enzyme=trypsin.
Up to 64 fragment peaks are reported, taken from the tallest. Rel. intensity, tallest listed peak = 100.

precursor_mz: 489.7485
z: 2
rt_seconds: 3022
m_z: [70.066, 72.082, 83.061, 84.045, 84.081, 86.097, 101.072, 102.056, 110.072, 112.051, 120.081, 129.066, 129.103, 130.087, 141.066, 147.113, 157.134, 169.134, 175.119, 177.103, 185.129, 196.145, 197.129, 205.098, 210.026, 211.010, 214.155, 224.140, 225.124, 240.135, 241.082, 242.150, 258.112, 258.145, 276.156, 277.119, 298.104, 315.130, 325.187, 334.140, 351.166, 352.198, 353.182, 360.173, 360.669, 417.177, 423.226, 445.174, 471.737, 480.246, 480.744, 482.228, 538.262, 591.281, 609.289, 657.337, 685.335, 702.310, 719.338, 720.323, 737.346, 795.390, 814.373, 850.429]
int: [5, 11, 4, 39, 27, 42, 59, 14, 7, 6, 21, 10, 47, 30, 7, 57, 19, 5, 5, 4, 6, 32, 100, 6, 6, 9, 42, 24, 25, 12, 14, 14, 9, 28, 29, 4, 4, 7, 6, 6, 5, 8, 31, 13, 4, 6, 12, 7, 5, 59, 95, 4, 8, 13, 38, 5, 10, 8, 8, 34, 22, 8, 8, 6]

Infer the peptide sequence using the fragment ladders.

Since the precursor at m/z 489.7485 has charge 2+, its neutral mass is 977.482 Da.

y ions: C-terminus first, starting mass water plus a proton (19.018):
y1 147.113: +128.095 = K
y2 276.156: +129.043 = E
y3 423.226: +147.070 = F
y4 480.246: +57.020 = G
y5 609.289: +129.043 = E
y6 737.346: +128.057 = Q
y7 850.429: +113.083 = L/I
MH+ exceeds the last y ion by 128.06, corresponding to Q

Match: QLQEGFEK, calculated mass 977.482 Da. Note that the steps do not separate L from I.

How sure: very high
Peak identities: 480.744 (p-H2O^2); 101.072 (a1); 480.246 (y4); 147.113 (y1); 129.103 (y1-H2O); 86.097 (Imm-L/I); 214.155 (a2); 84.045 (Imm-E-H2O); 609.289 (y5); 720.323 (y6-NH3); 353.182 (b3-NH3); 130.087 (y1-NH3); 276.156 (y2); 258.145 (y2-H2O); 84.081 (Imm-K-NH3); 225.124 (b2-NH3); 224.140 (b2-H2O); 737.346 (y6); 120.081 (Imm-F); 242.150 (b2); 102.056 (Imm-E); 591.281 (y5-H2O); 360.173 (y6-H2O^2); 423.226 (y3); 685.335 (b6-H2O); 538.262 (b5-H2O); 352.198 (b3-H2O); 719.338 (y6-H2O); 814.373 (b7-H2O); 315.130 (QEG internal); 205.098 (GF internal); 850.429 (y7); 334.140 (EGF internal); 277.119 (FE internal); 482.228 (b4-NH3); 177.103 (GF-CO internal)